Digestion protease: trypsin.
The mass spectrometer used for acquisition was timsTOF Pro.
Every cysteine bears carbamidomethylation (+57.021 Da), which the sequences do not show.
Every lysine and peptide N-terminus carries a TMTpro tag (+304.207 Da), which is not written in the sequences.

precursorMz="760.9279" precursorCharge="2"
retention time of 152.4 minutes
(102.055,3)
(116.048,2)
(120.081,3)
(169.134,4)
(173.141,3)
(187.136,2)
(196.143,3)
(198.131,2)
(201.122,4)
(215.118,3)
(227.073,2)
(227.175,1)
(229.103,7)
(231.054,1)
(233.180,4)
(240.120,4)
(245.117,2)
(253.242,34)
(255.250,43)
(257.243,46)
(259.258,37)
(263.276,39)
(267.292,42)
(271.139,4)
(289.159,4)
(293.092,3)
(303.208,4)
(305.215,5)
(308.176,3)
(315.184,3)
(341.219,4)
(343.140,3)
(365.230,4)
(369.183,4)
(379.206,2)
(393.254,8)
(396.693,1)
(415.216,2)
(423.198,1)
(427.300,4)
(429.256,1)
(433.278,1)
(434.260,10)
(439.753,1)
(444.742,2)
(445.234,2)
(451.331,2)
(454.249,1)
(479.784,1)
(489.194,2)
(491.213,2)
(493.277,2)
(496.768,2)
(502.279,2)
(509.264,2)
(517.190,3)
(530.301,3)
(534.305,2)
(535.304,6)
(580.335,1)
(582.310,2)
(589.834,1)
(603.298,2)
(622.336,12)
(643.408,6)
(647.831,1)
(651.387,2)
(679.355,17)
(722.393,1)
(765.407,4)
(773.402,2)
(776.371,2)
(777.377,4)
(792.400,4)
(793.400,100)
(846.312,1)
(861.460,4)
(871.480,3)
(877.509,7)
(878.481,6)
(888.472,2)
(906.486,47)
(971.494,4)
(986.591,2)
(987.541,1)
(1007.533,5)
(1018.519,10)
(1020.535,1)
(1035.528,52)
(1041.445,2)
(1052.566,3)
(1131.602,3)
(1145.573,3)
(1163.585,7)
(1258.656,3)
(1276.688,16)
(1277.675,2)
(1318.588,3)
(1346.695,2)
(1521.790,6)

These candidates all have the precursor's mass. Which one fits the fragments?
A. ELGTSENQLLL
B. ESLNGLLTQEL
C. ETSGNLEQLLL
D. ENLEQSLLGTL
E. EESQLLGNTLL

Answer: C

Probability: 0.99
Annotated peaks:
793.40,b5
1035.53,b7
906.49,b6
679.36,b4
622.34,b3
434.26,b1
1163.59,b8
535.30,b2
305.22,whole tag
1007.53,a7
765.41,a5
1258.66,b9-H2O
1145.57,b8-H2O
102.06,Imm-E
776.37,b5-NH3
888.47,b6-H2O
227.18,y2-H2O